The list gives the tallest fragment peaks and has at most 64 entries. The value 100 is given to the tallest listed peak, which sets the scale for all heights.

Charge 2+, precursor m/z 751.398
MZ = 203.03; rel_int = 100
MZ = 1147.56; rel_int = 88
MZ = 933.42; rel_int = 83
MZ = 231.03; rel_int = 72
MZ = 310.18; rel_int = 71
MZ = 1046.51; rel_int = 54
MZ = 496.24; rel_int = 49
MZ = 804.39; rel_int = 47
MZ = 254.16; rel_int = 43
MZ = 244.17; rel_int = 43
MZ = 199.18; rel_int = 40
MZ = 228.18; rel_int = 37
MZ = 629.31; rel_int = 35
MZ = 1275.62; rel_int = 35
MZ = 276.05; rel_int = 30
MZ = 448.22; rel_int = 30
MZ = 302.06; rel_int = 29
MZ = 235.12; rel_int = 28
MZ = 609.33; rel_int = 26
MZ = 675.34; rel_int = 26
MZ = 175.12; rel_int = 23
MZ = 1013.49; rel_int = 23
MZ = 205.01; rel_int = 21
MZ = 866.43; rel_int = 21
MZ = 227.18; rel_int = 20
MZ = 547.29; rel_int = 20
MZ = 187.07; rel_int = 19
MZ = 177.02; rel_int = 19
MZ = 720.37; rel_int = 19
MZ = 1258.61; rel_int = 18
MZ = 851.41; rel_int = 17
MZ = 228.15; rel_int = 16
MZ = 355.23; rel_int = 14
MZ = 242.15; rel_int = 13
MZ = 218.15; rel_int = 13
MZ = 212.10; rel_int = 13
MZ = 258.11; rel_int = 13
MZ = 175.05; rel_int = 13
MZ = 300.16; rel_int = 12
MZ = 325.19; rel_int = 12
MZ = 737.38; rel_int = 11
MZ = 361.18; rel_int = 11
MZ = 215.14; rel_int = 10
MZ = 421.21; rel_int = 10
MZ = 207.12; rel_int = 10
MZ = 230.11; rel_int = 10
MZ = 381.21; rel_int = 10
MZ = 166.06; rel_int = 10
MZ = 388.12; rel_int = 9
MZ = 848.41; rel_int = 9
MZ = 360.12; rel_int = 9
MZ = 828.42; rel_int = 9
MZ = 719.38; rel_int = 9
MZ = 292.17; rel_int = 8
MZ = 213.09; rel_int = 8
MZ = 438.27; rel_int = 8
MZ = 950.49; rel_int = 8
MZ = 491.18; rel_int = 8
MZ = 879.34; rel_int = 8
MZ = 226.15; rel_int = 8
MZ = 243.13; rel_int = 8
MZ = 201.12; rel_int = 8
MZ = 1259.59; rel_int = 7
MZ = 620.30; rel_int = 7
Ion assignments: y1 at 175.12; a2 at 199.18; b2 at 227.18; b3 at 355.23; y3 at 361.18; b4-H2O at 438.27; y4 at 448.22; y5 at 547.29; y11-H2O++ at 629.31; y6 at 675.34; y7 at 804.39; y8 at 933.42; y9 at 1046.51; y10 at 1147.56; y11-NH3 at 1258.61; y11 at 1275.62
Match: ILQTLEEQVSGER, confident
Calculated monoisotopic mass: 1500.7784 Da; Intensity explained: 36%; Backbone bonds with an ion: 10 of 12; Species: Homo sapiens; Measured neutral mass: 1500.781 Da; Order taken from the database: G11-E12

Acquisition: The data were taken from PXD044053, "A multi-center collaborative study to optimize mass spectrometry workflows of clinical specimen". Source species: Homo sapiens. Peptides were produced with trypsin as the protease. The technique used to fragment the peptides was HCD.